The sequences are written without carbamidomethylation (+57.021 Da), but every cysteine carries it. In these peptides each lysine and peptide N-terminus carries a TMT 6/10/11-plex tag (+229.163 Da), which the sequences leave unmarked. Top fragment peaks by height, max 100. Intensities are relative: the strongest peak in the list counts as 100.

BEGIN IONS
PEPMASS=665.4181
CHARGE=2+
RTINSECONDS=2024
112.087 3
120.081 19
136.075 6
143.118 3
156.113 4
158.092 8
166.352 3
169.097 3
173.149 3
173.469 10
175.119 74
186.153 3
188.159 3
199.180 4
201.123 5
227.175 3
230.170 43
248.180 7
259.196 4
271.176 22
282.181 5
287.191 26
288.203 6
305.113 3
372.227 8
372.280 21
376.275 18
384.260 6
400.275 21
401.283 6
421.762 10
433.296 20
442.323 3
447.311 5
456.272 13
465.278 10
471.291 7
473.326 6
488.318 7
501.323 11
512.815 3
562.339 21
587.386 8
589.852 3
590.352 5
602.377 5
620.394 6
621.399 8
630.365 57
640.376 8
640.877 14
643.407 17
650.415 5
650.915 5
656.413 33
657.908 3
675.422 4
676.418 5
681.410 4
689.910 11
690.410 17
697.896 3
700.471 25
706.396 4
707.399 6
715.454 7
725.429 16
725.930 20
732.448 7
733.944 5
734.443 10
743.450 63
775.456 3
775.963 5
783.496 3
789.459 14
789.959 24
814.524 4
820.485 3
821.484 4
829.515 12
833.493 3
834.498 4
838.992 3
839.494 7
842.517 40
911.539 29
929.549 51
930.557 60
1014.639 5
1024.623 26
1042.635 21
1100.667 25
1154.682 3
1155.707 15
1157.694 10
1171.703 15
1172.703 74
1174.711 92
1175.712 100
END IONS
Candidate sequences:
1) GITELVSLIR, 0.99
PTMs: only the fixed ones | Chemical formula: C57[13C]4H109N14[15N]O17 | Precursor error: -1.0 ppm | Explained intensity: 49% | Protein match: Exocyst complex component SEC5 (CTHT_0033650, G0S5U5) | Protein's organism: Chaetomium thermophilum | Measured neutral mass: 1328.822 Da | Order taken from the database: none
Annotated peaks:
175.119: y1
288.203: y2
401.283: y3
488.318: y4
587.386: y5
700.471: y6
829.515: y7
930.557: y8
287.191: b1
400.275: b2
501.323: b3
630.365: b4
743.450: b5
842.517: b6
929.549: b7
1042.635: b8
1155.707: b9
158.092: y1-NH3
271.176: y2-NH3
384.260: y3-NH3
471.291: y4-NH3
911.539: b7-H2O
1024.623: b8-H2O
259.196: a1
372.280: a2
473.326: a3
715.454: a5
814.524: a6
1014.639: a8
656.413: precursor-H2O²⁺
199.180: int. LI-CO
201.123: int. SL
227.175: int. LI
112.087: imm(R-NH3)
230.170: tag ion

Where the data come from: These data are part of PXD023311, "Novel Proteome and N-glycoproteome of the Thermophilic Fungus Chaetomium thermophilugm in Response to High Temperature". The specimen is from Thermochaetoides thermophila. Sample conditions: strain: CGMCC 3.17990; material: mycelium; medium: CCM medium; time: 3 days growth; temperature: 30, 50 and 55 °C mixed in one TMT set; fraction: 9. Protein cleavage by trypsin. Instrument = Q Exactive Plus; fragmentation = HCD.